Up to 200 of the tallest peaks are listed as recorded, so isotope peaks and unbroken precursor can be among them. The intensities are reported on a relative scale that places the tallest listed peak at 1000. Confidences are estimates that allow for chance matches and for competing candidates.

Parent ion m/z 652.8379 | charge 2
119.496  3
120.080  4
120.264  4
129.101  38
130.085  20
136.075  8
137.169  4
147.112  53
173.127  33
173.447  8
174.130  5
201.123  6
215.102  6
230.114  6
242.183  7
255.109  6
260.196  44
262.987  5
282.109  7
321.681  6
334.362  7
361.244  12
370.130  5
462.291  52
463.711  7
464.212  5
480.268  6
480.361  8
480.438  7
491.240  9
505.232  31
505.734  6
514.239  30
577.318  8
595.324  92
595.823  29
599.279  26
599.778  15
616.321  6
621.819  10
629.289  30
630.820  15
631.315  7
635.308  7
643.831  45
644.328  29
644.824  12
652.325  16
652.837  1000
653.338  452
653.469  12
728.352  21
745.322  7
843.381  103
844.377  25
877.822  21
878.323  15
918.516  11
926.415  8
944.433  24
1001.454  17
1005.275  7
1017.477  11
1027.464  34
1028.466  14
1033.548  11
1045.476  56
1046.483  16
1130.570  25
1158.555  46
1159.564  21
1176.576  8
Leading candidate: DRDLEVDTTLK
Posterior probability: 99%
Modified residues: none
Chemical formula: C54H93N15O22
Error: -0.5 ppm
Explained intensity: 87%
Protein match: Collagen alpha-1(I) chain (COL1A1, P02452)
Position in protein: 1226-1236
Fragment matches:
* 652.837 = parent++
* 653.338 = parent++ isotope
* 843.381 = b7
* 595.324 = y10++
* 1045.476 = b9
* 147.112 = y1
* 462.291 = y4
* 1158.555 = b10
* 643.831 = parent-H2O++
* 260.196 = y2
* 129.101 = y1-H2O
* 1027.464 = b9-H2O
* 629.289 = b5
* 514.239 = b9-H2O++
* 595.823 = y10++ isotope
* 644.328 = parent-H2O++ isotope
* 1130.570 = a10
* 844.377 = b7 isotope
* 944.433 = b8
* 1159.564 = b10 isotope
* 728.352 = b6
* 130.085 = y1-NH3
* 1046.483 = b9 isotope
* 1028.466 = b9-H2O isotope
* 361.244 = y3
* 644.824 = parent-H2O++ 2nd isotope
* 1033.548 = y9
* 1017.477 = a9
* 918.516 = y8
* 926.415 = b8-H2O
* 577.318 = y5
* 463.711 = b8-H2O++
* 255.109 = b2-NH3
* 215.102 = internal VD
* 464.212 = b8-H2O++ isotope
* 370.130 = b3-NH3

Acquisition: Organism(s): Homo sapiens. The sample: strain: adipose-derived mesenchymal stromal cells; material: conditioned medium; treatment: none (resting); extract: proteins retained on 3 kDa filter. Enzyme used for proteolysis: trypsin. Mass spectrometer used: Orbitrap Fusion.